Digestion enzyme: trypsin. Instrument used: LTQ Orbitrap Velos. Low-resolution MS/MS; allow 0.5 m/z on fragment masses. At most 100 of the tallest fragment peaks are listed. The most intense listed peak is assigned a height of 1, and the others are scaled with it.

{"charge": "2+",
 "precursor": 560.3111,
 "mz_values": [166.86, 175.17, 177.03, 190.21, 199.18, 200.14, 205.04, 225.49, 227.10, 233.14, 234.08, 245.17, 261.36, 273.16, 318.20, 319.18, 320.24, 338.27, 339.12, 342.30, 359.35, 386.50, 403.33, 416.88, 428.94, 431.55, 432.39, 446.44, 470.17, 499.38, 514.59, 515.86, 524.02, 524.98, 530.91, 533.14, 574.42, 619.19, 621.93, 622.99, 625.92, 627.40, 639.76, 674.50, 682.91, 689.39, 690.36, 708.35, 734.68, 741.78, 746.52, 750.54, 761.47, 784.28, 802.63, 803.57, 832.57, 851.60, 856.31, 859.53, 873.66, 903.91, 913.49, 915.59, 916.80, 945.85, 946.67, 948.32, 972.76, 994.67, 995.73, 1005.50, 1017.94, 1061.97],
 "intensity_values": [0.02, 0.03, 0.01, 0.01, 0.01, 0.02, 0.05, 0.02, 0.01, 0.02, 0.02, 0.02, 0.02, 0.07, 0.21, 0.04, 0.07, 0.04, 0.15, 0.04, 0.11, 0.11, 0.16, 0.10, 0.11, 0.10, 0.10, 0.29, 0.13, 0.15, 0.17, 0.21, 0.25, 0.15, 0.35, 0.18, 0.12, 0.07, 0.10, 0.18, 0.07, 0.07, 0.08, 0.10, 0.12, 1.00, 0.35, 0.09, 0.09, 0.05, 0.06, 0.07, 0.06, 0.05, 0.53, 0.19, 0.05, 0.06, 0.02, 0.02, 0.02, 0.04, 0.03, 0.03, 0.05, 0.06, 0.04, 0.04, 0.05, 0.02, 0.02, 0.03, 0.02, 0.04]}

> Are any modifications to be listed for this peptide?
No, nothing to report.

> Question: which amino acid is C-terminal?
R = arginine.

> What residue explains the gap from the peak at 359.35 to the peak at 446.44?
With a residue mass of 87.03, serine (S) matches the gap of 87.09.

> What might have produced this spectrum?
{"FGLLDQSAIR": 0.99}

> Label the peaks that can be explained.
y_1 at 175.17, b_2 at 205.04, b_3 at 318.20, y_3-NH3 at 342.30, y_3 at 359.35, a_4 at 403.33, b_4 at 431.55, y_4 at 446.44, y_5 at 574.42, b_6 at 674.50, y_6 at 689.39, y_6 isotope at 690.36, b_7 at 761.47, y_7 at 802.63, y_7 isotope at 803.57, b_8 at 832.57, y_8 at 915.59, y_9 at 972.76

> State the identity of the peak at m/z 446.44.
The m/z 446.44 peak is y_4, meaning the last 4 residues (SAIR), charge 1+.

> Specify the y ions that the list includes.
y1, y3, y4, y5, y6, y7, y8 and y9.